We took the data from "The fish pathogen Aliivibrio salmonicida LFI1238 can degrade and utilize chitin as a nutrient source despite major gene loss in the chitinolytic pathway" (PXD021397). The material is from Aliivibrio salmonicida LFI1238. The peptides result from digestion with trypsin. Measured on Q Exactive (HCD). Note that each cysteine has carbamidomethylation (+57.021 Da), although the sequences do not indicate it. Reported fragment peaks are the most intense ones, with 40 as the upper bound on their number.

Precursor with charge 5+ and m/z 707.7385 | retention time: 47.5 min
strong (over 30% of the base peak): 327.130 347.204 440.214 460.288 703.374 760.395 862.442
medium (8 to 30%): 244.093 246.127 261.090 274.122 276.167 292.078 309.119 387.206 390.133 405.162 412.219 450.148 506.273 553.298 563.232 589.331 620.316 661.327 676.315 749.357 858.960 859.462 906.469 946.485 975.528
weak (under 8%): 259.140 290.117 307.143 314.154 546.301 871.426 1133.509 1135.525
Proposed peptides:
1. SAMCLIMEEMGLVVEAHHHEVATAGQNEIATR	fairly confident
Mass error: +1.1 ppm | Matched intensity: 53% | Cleavages seen: 9 of 31 | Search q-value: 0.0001 | Protein: Glutamine synthetase (glnA, B6EGQ9) | Residues: 194-225 | Neutral mass: 3533.656 Da | Order not fixed by the main ion series: S1-M3, M7-Q26, T31-R32
Marked peaks: 276.167 is y2 | 347.204 is y3 | 460.288 is y4 | 589.331 is y5 | 703.374 is y6 | 290.117 is b3 | 450.148 is b4 | 563.232 is b5 | 676.315 is b6 | 259.140 is y2-NH3 | 871.426 is y8-NH3 | 244.093 is internal NE | 246.127 is internal CL-CO | 261.090 is internal ME | 274.122 is internal CL | 292.078 is internal MC | 387.206 is internal CLI | 390.133 is internal MEE | 405.162 is internal MCL